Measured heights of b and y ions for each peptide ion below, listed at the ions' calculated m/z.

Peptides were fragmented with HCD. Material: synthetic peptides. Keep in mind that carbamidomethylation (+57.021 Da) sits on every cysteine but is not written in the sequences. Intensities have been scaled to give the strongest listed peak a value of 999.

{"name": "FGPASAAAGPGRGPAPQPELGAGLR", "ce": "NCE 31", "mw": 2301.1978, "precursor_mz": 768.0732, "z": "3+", "mzs": [175.119, 205.097, 288.203, 302.150, 373.187, 406.735, 460.219, 531.256, 586.367, 602.293, 673.330, 730.352, 786.934, 812.462, 815.445, 850.963, 884.426, 886.482, 915.468, 922.000, 965.516, 1001.035, 1037.574, 1040.527, 1049.561, 1262.685], "intensities": [301, 77, 27, 135, 86, 53, 50, 44, 118, 50, 64, 48, 336, 346, 910, 969, 51, 999, 61, 654, 997, 279, 111, 57, 125, 66], "ann": ["y1", "b2", "y2", "b3", "b4", "y8++", "b5", "b6", "y6", "b7", "b8", "b9", "y16++", "y8", "y17++", "y18++", "b11", "y19++", "b20++", "y20++", "y21++", "y22++", "y10", "b12", "y23++", "y13"]}

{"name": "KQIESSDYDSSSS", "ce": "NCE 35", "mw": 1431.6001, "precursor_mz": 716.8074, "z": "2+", "mzs": [106.050, 193.082, 257.161, 280.114, 367.146, 370.245, 394.693, 476.225, 482.173, 499.287, 533.738, 577.254, 586.320, 673.352, 788.378, 951.442, 1066.469, 1153.501, 1240.533], "intensities": [181, 999, 98, 130, 70, 382, 59, 50, 37, 342, 152, 99, 147, 160, 697, 262, 418, 178, 142], "ann": ["y1", "y2", "b2", "y3", "y4", "b3", "b7++", "b8++", "y5", "b4", "b9++", "b10++", "b5", "b6", "b7", "b8", "b9", "b10", "b11"]}

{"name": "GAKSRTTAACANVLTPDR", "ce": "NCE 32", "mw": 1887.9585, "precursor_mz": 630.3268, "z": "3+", "mzs": [129.066, 175.119, 387.199, 422.735, 488.246, 502.751, 538.269, 594.296, 595.291, 601.330, 601.342, 644.819, 644.825, 700.399, 702.389, 773.426, 814.442, 816.910, 844.464, 880.957, 885.479, 1004.494, 1045.510, 1075.531, 1116.547, 1189.574], "intensities": [41, 218, 328, 94, 542, 263, 234, 45, 591, 999, 999, 162, 162, 340, 36, 120, 365, 54, 269, 33, 232, 51, 86, 82, 27, 87], "ann": ["b2", "y1", "y3", "b9++", "y4", "b10++", "b11++", "y11++", "b12++", "y5", "b6", "y12++", "b13++", "y6", "b7", "b8", "y7", "y15++", "b9", "y16++", "y8", "b10", "y9", "b11", "y10", "b12"]}

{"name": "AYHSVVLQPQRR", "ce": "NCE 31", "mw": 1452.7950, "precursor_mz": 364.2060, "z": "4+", "mzs": [175.119, 230.143, 278.669, 342.699, 372.167, 399.241, 407.239, 448.775, 459.199, 461.593, 498.309, 541.825, 556.331, 558.267, 610.355, 657.336, 684.390, 797.474], "intensities": [551, 16, 474, 230, 163, 964, 333, 575, 114, 43, 251, 999, 213, 80, 89, 59, 31, 21], "ann": ["y1", "y3++", "y4++", "y5++", "b3", "y6++", "y10+++", "y7++", "b4", "y11+++", "y8++", "y9++", "y4", "b5", "y10++", "b6", "y5", "y6"]}

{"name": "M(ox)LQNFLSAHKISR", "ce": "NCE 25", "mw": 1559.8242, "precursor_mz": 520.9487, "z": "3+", "mzs": [175.119, 252.169, 261.127, 262.151, 320.698, 356.217, 375.235, 389.185, 399.733, 456.275, 503.228, 503.330, 529.758, 529.809, 586.830, 640.389, 650.297, 650.860, 693.864, 707.402, 711.426, 763.381, 798.458, 911.542, 1058.611], "intensities": [36, 6, 228, 22, 51, 36, 55, 100, 124, 121, 28, 70, 13, 175, 594, 56, 37, 999, 6, 228, 21, 10, 70, 25, 16], "ann": ["y1", "y4++", "b2", "y2", "y5++", "y6++", "y3", "b3", "y7++", "y8++", "b4", "y4", "b9++", "y9++", "y10++", "y5", "b5", "y11++", "b12++", "y12++", "y6", "b6", "y7", "y8", "y9"]}

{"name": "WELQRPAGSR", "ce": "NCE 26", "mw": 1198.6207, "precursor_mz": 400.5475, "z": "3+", "mzs": [175.119, 244.135, 316.129, 319.172, 322.185, 386.215, 390.210, 442.757, 487.262, 507.278], "intensities": [28, 17, 46, 6, 40, 142, 6, 610, 109, 999], "ann": ["y1", "y5++", "b2", "y3", "y6++", "y7++", "y4", "y8++", "y5", "y9++"]}

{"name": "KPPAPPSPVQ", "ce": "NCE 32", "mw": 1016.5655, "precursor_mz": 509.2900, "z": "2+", "mzs": [147.076, 226.155, 246.145, 294.679, 323.208, 338.195, 343.198, 386.721, 394.245, 430.230, 436.255, 491.298, 527.282, 588.350, 624.335, 675.382, 695.372, 772.435, 792.425, 871.504, 889.478], "intensities": [999, 73, 58, 13, 17, 53, 253, 143, 269, 34, 44, 39, 50, 18, 392, 592, 13, 23, 22, 742, 23], "ann": ["y1", "b2", "y2", "b6++", "b3", "b7++", "y3", "b8++", "b4", "y4", "b9++", "b5", "y5", "b6", "y6", "b7", "y7", "b8", "y8", "b9", "y9"]}